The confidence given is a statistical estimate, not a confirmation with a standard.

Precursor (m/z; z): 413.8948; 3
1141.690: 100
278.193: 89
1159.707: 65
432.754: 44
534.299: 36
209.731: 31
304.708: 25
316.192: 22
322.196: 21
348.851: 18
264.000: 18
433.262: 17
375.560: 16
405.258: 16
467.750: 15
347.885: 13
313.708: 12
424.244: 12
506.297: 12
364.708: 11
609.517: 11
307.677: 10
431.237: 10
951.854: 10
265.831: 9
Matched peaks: 278.193 is y2, 405.258 is b3, 534.299 is b4, 304.708 is y5-H3PO4^2, 432.754 is b7-H3PO4^2
Candidate: R[Label:13C(6)]ELEVR[Label:13C(6)]S[Phospho]PR[Label:13C(6)] (low, 55%)
Neutral mass: 1238.663 Da

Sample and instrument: Sample organism: Homo sapiens. Proteins were cut into peptides with trypsin. The spectra were recorded on Q Exactive HF-X. Charge deconvolution was applied to those fragments whose charge was readable.